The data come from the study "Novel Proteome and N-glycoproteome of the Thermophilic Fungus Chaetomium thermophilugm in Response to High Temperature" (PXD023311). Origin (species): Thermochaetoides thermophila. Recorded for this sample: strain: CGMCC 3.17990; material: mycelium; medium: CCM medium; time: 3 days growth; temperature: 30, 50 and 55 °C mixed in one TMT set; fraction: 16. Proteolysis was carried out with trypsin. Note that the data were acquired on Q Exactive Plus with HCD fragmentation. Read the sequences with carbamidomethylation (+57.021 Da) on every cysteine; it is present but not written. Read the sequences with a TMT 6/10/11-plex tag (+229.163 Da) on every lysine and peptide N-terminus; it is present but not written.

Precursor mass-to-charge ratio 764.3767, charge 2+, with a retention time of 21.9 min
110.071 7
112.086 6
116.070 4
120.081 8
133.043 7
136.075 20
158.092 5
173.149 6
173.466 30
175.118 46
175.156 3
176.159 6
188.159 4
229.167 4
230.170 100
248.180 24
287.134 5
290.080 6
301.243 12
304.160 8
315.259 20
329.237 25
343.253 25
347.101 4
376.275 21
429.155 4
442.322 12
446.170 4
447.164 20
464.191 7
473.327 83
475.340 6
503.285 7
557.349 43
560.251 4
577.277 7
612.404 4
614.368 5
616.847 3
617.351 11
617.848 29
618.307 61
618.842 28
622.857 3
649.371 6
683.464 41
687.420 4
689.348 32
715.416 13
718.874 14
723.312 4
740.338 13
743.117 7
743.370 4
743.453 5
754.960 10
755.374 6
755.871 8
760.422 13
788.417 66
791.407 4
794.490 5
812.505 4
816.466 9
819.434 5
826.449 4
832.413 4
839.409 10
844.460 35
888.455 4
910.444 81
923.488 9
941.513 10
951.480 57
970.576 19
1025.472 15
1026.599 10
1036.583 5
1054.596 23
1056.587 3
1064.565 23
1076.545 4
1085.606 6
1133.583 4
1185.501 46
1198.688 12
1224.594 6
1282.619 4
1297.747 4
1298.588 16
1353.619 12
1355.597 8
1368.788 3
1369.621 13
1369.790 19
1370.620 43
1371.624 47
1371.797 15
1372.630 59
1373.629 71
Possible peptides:
1. LCN[Deamidated]AVYICER (0.99)
Modified residues: deamidation on N3; Calculated mass: 1526.7424 Da; Share of listed intensity explained: 43%; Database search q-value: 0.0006; From protein: Succinate--CoA ligase [ADP-forming] subunit beta, mitochondrial (CTHT_0005390, G0RY46); Protein positions: 578-587
Fragment matches:
mz,ion
112.086,immonium R-NH3
133.043,immonium C(cam)
136.075,immonium Y
158.092,y(1)-NH3
175.118,y(1)
230.170,whole tag
287.134,y(2)-NH3
304.160,y(2)
315.259,a(1)
343.253,b(1)
347.101,internal-CN[Deamidated]A
446.170,internal-CN[Deamidated]AV
447.164,y(3)-NH3
464.191,y(3)
503.285,b(2)
560.251,y(4)-NH3
577.277,y(4)
618.307,b(3)
689.348,b(4)
723.312,y(5)-NH3
740.338,y(5)
755.374,p-H2O^2+
755.871,p-NH3^2+
760.422,a(5)
788.417,b(5)
839.409,y(6)
910.444,y(7)
923.488,a(6)
951.480,b(6)
1025.472,y(8)
1064.565,b(7)
1185.501,y(9)
1224.594,b(8)